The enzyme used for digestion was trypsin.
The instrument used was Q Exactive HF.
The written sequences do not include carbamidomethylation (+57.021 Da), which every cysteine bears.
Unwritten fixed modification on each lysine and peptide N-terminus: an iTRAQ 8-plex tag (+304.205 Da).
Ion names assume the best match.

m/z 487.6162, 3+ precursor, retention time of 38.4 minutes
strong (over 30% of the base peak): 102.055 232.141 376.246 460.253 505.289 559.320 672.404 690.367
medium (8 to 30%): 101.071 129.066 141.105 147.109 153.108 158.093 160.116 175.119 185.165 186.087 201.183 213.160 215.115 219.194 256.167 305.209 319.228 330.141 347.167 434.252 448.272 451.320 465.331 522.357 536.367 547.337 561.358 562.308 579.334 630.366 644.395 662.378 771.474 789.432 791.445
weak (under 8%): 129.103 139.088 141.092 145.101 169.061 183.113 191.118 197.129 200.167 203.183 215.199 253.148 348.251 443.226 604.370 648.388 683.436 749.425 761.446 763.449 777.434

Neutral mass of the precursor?
1459.827 Da, found by subtracting 1.00728 from the m/z and multiplying the difference by 3.

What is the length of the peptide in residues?
It has 11 residues.

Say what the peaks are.
immonium Q at 101.071, immonium E at 102.055, y1-17 at 158.093, y1 at 175.119, VL-28 internal at 185.165, GQ internal at 186.087, VL internal at 213.160, y2-17 at 215.115, y2 at 232.141, y3-17 at 330.141, y3 at 347.167, a1 at 348.251, b1 at 376.246, y4-17 at 443.226, y4 at 460.253, b2 at 505.289, y5 at 559.320, b3 at 562.308, a4 at 662.378, y6 at 672.404, b4 at 690.367, a5 at 761.446, y7 at 771.474, b5 at 789.432

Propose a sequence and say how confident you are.
AEGQVLVLDGR
Assignment confidence: 99%
Alternative assignments: none